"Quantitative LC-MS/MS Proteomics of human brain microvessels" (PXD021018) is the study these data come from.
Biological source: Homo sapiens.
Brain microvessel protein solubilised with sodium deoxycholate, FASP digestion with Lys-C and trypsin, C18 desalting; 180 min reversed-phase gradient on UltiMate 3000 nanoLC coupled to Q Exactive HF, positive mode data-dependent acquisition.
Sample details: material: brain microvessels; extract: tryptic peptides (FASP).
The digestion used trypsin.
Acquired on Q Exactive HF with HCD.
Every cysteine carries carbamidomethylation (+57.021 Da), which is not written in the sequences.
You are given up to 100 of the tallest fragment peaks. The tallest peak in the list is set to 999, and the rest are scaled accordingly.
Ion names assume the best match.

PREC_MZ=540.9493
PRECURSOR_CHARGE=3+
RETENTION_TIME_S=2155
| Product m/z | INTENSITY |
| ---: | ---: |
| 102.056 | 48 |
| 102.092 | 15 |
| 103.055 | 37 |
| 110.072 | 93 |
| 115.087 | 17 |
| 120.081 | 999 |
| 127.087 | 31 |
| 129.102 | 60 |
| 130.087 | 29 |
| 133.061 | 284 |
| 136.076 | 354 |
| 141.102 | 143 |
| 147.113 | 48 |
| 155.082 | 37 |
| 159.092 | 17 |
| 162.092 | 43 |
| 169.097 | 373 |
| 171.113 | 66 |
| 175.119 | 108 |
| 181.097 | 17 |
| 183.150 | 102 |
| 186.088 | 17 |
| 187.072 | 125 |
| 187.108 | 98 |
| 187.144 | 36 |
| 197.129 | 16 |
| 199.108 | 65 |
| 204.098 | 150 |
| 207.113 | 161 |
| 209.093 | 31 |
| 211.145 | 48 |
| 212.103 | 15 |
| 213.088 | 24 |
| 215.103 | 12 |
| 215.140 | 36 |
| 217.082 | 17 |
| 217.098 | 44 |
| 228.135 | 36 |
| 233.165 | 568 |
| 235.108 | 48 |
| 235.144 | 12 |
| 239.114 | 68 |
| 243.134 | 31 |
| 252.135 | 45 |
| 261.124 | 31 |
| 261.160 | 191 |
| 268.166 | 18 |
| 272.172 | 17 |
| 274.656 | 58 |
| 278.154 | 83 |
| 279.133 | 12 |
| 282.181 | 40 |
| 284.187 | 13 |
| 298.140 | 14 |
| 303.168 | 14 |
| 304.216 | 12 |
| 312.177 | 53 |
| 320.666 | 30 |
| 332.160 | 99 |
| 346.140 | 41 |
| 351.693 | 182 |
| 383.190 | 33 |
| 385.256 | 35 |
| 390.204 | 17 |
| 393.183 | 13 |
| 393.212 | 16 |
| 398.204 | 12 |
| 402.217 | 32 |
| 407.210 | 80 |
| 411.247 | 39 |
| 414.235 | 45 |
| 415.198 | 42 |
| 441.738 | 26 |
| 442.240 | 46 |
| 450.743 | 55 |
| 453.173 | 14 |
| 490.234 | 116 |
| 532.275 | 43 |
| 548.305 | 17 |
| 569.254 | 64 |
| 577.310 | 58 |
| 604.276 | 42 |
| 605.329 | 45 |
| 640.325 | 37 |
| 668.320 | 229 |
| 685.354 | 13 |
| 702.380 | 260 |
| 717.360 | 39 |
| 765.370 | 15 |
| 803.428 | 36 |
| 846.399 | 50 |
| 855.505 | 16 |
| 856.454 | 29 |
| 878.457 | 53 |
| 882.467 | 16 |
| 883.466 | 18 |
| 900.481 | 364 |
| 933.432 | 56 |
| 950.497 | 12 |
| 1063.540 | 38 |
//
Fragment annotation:
m/z 175.12: y1 +R
m/z 312.18: y2 +H
m/z 411.25: y3 +V
m/z 548.31: y4 +H
m/z 274.66: y4²⁺
m/z 605.33: y5 +G
m/z 303.17: y5²⁺
m/z 702.38: y6 +P
m/z 351.69: y6²⁺
m/z 803.43: y7 +T
m/z 402.22: y7²⁺
m/z 900.48: y8 +P
m/z 450.74: y8²⁺
m/z 1063.54: y9 +Y
m/z 532.28: y9²⁺
m/z 261.16: b2 +FL
m/z 390.20: b3 +E
m/z 685.35: y6-NH3
m/z 393.21: y7-H2O²⁺
m/z 882.47: y8-H2O
m/z 441.74: y8-H2O²⁺
m/z 233.17: a2
m/z 127.09: int. PG-CO
m/z 141.10: int. PA-CO
m/z 155.08: int. PG
m/z 169.10: int. PA
m/z 171.11: int. PT-CO
m/z 181.10: int. PT-H2O
m/z 199.11: int. PT
m/z 207.11: int. AY-CO
m/z 215.14: int. LE-CO
m/z 235.11: int. AY
m/z 243.13: int. LE
m/z 261.12: int. YP
m/z 298.14: int. EPA
m/z 332.16: int. PAY
m/z 102.06: imm(E)
m/z 110.07: imm(H)
m/z 120.08: imm(F)
m/z 136.08: imm(Y)
Best match: FLEPAYPTPGHVHR, 0.99
Molecular formula: C76H109N21O19
Error: +3.2 ppm
Matched intensity: 63%
Bonds covered: 11 of 13
Protein: Laminin subunit alpha-5 (LAMA5, O15230)
Location: 1746-1759